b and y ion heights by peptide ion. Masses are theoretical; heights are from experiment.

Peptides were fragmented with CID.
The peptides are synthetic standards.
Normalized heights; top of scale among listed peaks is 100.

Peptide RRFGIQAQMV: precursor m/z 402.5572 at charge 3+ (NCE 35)
118.086|3.1 (y1)
157.108|0.5 (b2²⁺)
249.127|7.9 (y2)
259.153|0.1 (b4²⁺)
313.210|0.6 (b2)
377.185|0.7 (y3)
379.725|6.6 (b6²⁺)
415.243|1.7 (b7²⁺)
448.222|1.2 (y4)
479.272|54.2 (b8²⁺)
517.299|0.6 (b4)
525.282|1.0 (y9²⁺)
544.793|100.0 (b9²⁺)
576.281|0.6 (y5)
630.383|0.4 (b5)
689.365|0.1 (y6)
957.538|0.1 (b8)

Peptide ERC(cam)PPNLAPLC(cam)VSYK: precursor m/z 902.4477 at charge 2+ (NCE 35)
286.151|3.0 (b2)
310.176|4.4 (y2)
397.208|13.3 (y3)
434.211|0.7 (b7²⁺)
446.182|8.7 (b3)
469.244|0.9 (y8²⁺)
469.729|0.9 (b8²⁺)
496.277|5.5 (y4)
518.256|2.2 (b9²⁺)
543.234|0.8 (b4)
574.798|1.6 (b10²⁺)
631.334|0.6 (y11²⁺)
640.287|2.3 (b5)
654.813|5.3 (b11²⁺)
656.307|9.0 (y5)
679.860|5.9 (y12²⁺)
704.347|5.0 (b12²⁺)
747.863|3.7 (b13²⁺)
754.330|7.4 (b6)
759.876|0.4 (y13²⁺)
769.391|3.3 (y6)
829.395|6.3 (b14²⁺)
837.926|59.7 (y14²⁺)
866.444|90.9 (y7)
867.414|48.2 (b7)
937.481|21.6 (y8)
938.451|100.0 (b8)
1035.504|2.2 (b9)
1050.565|4.5 (y9)
1148.588|13.8 (b10)
1164.608|0.8 (y10)
1261.661|3.4 (y11)
1308.619|7.2 (b11)
1358.714|22.0 (y12)
1407.687|18.9 (b12)
1494.719|11.5 (b13)
1518.744|6.2 (y13)
1657.782|5.0 (b14)
1674.845|0.2 (y14)

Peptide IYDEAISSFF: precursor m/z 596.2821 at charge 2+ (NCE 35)
277.155|11.3 (b2)
313.155|100.0 (y2)
392.182|3.2 (b3)
400.187|8.1 (y3)
487.219|72.0 (y4)
521.224|21.8 (b4)
600.303|1.3 (y5)
671.340|7.1 (y6)
705.345|93.2 (b6)
792.377|6.2 (b7)
800.383|6.5 (y7)
879.409|34.5 (b8)
915.409|3.6 (y8)
1026.478|51.7 (b9)
1078.473|2.0 (y9)

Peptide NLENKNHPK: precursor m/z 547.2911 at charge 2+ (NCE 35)
228.134|18.9 (b2)
244.166|50.4 (y2)
300.161|2.0 (b5²⁺)
312.185|1.5 (y5²⁺)
357.177|16.4 (b3)
357.182|16.4 (b6²⁺)
369.206|8.8 (y6²⁺)
381.224|9.8 (y3)
425.712|11.3 (b7²⁺)
433.728|20.4 (y7²⁺)
471.220|5.4 (b4)
474.238|16.9 (b8²⁺)
490.270|38.8 (y8²⁺)
495.267|39.6 (y4)
599.315|6.6 (b5)
623.362|17.4 (y5)
713.358|9.0 (b6)
737.405|50.2 (y6)
850.417|100.0 (b7)
866.448|52.5 (y7)
947.469|4.8 (b8)
979.532|1.7 (y8)

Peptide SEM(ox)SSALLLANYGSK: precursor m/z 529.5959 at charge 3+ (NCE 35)
217.082|5.5 (b2)
234.145|0.8 (y2)
291.166|2.6 (y3)
320.158|3.9 (y6²⁺)
364.117|4.4 (b3)
376.701|28.1 (y7²⁺)
433.243|14.4 (y8²⁺)
454.230|100.0 (y4)
489.785|6.3 (y9²⁺)
525.303|1.1 (y10²⁺)
538.181|1.5 (b5)
568.273|32.9 (y5)
609.218|12.2 (b6)
612.335|3.9 (y12²⁺)
639.310|92.2 (y6)
685.853|20.5 (y13²⁺)
722.303|60.9 (b7)
750.374|3.8 (y14²⁺)
752.394|48.5 (y7)
835.387|75.7 (b8)
865.478|5.9 (y8)
948.471|5.5 (b9)
978.562|0.4 (y9)
1019.508|1.2 (b10)
1133.551|0.7 (b11)
1136.631|0.2 (y11)

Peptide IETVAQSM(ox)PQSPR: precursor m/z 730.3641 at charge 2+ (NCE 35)
243.134|2.6 (b2)
272.172|14.5 (y2)
344.182|4.3 (b3)
359.204|14.1 (y3)
366.179|0.1 (y6²⁺)
409.695|0.1 (y7²⁺)
443.250|3.7 (b4)
473.724|0.8 (y8²⁺)
487.262|1.9 (y4)
509.243|4.7 (y9²⁺)
514.287|5.1 (b5)
558.777|3.7 (y10²⁺)
584.315|100.0 (y5)
609.301|22.4 (y11²⁺)
642.346|12.1 (b6)
673.822|1.2 (y12²⁺)
731.350|0.1 (y6)
818.383|38.8 (y7)
876.413|33.9 (b8)
946.441|29.6 (y8)
973.466|0.8 (b9)
1017.478|37.2 (y9)
1101.525|11.8 (b10)
1116.547|4.9 (y10)
1188.557|17.0 (b11)
1217.594|3.5 (y11)
1285.609|0.2 (b12)
1346.637|0.1 (y12)

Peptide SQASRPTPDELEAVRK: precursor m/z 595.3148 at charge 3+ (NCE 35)
216.098|6.1 (b2)
237.163|0.6 (y4²⁺)
265.638|0.2 (b5²⁺)
287.135|1.9 (b3)
301.685|0.8 (y5²⁺)
303.214|1.7 (y2)
314.164|0.7 (b6²⁺)
358.227|4.2 (y6²⁺)
364.688|0.8 (b7²⁺)
374.167|0.5 (b4)
402.282|4.6 (y3)
413.214|0.5 (b8²⁺)
422.748|6.9 (y7²⁺)
470.728|1.3 (b9²⁺)
473.319|17.4 (y4)
480.261|0.6 (y8²⁺)
528.788|9.0 (y9²⁺)
530.268|4.3 (b5)
535.249|9.4 (b10²⁺)
579.312|1.2 (y10²⁺)
602.362|16.3 (y5)
627.321|2.9 (b6)
627.838|2.9 (y11²⁺)
656.312|4.8 (b12²⁺)
691.831|2.0 (b13²⁺)
705.889|2.3 (y12²⁺)
715.446|8.0 (y6)
728.369|8.6 (b7)
741.365|0.7 (b14²⁺)
749.405|21.0 (y13²⁺)
784.923|100.0 (y14²⁺)
819.416|12.5 (b15²⁺)
825.421|0.2 (b8)
844.489|3.9 (y7)
848.952|0.5 (y15²⁺)
940.448|5.8 (b9)
959.516|1.8 (y8)
1056.568|1.9 (y9)
1069.491|6.6 (b10)
1157.616|0.1 (y10)
1182.575|1.6 (b11)
1254.669|0.6 (y11)
1311.618|0.3 (b12)

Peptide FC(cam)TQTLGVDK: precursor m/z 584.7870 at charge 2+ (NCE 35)
262.140|14.6 (y2)
266.160|0.3 (y5²⁺)
308.106|26.8 (b2)
361.208|3.9 (y3)
380.714|0.5 (y7²⁺)
409.154|5.0 (b3)
418.230|21.7 (y4)
431.237|2.4 (y8²⁺)
511.253|21.7 (y9²⁺)
531.314|15.8 (y5)
537.213|9.9 (b4)
632.361|19.7 (y6)
638.260|3.1 (b5)
751.344|6.7 (b6)
760.420|16.3 (y7)
808.366|2.1 (b7)
861.468|100.0 (y8)
907.434|9.3 (b8)
1021.498|5.3 (y9)
1022.461|9.5 (b9)

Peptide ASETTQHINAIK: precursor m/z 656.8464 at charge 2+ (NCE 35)
260.197|9.4 (y2)
288.119|3.8 (b3)
331.234|17.3 (y3)
348.214|1.7 (y6²⁺)
378.170|0.6 (b7²⁺)
389.167|7.3 (b4)
412.243|2.2 (y7²⁺)
434.712|1.8 (b8²⁺)
445.277|65.1 (y4)
462.767|9.3 (y8²⁺)
490.214|5.6 (b5)
491.733|7.0 (b9²⁺)
513.291|72.8 (y9²⁺)
527.252|11.6 (b10²⁺)
558.361|50.7 (y5)
577.812|57.3 (y10²⁺)
618.273|7.8 (b6)
621.328|44.9 (y11²⁺)
695.420|100.0 (y6)
755.332|31.1 (b7)
823.478|47.5 (y7)
868.416|51.8 (b8)
924.526|61.0 (y8)
982.459|26.2 (b9)
1025.574|33.1 (y9)
1053.496|48.0 (b10)
1154.616|8.0 (y10)
1166.580|87.3 (b11)
1241.648|0.6 (y11)

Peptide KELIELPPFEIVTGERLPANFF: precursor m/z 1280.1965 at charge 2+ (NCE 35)
371.229|1.2 (b3)
427.198|0.1 (y3)
484.313|3.1 (b4)
498.235|0.1 (y4)
595.287|9.6 (y5)
613.356|5.8 (b5)
655.374|0.2 (b11²⁺)
682.372|0.6 (y12²⁺)
704.908|0.2 (b12²⁺)
708.372|6.2 (y6)
726.440|33.0 (b6)
755.432|0.1 (b13²⁺)
783.943|0.1 (b14²⁺)
823.492|2.7 (b7)
848.464|0.2 (b15²⁺)
864.473|6.8 (y7)
868.954|0.1 (y15²⁺)
917.480|14.9 (y16²⁺)
920.545|0.3 (b8)
926.514|0.5 (b16²⁺)
974.022|0.3 (y17²⁺)
983.056|1.5 (b17²⁺)
993.515|1.5 (y8)
1031.583|0.3 (b18²⁺)
1038.544|0.3 (y18²⁺)
1050.537|8.1 (y9)
1067.614|4.4 (b9)
1095.086|0.3 (y19²⁺)
1124.123|5.4 (b20²⁺)
1151.584|10.2 (y10)
1151.628|10.2 (y20²⁺)
1196.656|4.3 (b10)
1197.657|13.7 (b21²⁺)
1216.149|0.7 (y21²⁺)
1250.653|6.3 (y11)
1309.740|2.8 (b11)
1363.737|7.0 (y12)
1408.809|4.8 (b12)
1492.779|3.4 (y13)
1509.856|2.5 (b13)
1566.878|0.6 (b14)
1639.848|1.3 (y14)
1695.920|2.6 (b15)
1736.901|8.9 (y15)
1833.953|100.0 (y16)
1852.021|1.2 (b16)
1947.037|8.4 (y17)
1965.106|3.7 (b17)

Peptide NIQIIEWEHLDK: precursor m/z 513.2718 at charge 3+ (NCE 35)
147.113|0.3 (y1)
188.116|0.1 (y3²⁺)
228.134|7.4 (b2)
262.140|0.9 (y2)
321.166|0.6 (y5²⁺)
356.193|4.0 (b3)
375.224|0.5 (y3)
414.206|3.2 (y6²⁺)
469.277|4.5 (b4)
478.727|7.3 (y7²⁺)
535.269|3.2 (y8²⁺)
582.296|2.1 (b9²⁺)
582.361|2.1 (b5)
591.811|17.9 (y9²⁺)
641.325|4.3 (y5)
655.841|100.0 (y10²⁺)
696.351|14.2 (b11²⁺)
711.404|4.6 (b6)
712.383|5.8 (y11²⁺)
827.405|1.5 (y6)
897.483|0.6 (b7)
956.447|0.4 (y7)
1069.531|1.0 (y8)
1182.615|0.1 (y9)